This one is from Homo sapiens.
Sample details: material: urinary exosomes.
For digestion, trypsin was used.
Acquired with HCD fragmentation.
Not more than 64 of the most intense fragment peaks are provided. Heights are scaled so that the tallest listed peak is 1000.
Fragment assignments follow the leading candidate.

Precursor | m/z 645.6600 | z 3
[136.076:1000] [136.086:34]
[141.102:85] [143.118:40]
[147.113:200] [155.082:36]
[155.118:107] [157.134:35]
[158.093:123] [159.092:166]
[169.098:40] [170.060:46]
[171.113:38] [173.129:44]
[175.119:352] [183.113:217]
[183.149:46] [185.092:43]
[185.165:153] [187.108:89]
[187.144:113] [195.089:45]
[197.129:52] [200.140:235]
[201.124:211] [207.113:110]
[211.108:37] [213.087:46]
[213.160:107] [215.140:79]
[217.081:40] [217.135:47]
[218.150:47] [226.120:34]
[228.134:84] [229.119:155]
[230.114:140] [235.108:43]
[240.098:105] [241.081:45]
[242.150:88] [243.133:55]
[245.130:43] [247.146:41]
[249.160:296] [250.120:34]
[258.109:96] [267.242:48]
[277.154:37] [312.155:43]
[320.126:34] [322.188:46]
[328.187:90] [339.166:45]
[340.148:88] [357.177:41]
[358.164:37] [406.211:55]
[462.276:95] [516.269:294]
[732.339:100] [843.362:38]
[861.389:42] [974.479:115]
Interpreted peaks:
175.119,y1
322.188,y2
516.269,y4
732.339,y6
861.389,y7
974.479,y8
277.154,b2
158.093,y1-NH3
250.120,y4-NH3²⁺
358.164,y6-NH3²⁺
843.362,y7-H2O
249.160,a2
328.187,internal-VID
339.166,internal-QEV-H2O
357.177,internal-QEV
136.076,Imm-Y
Rank 1: YLQEVIDVLETDGHFR via the M+1 peak (prob. 90%)
Modified residues: none
Intensity explained: 41%
Bonds covered: 7 of 15
Protein: Nucleobindin-1 (NUCB1, Q02818)
Neutral mass: 1933.958 Da (M+1 peak)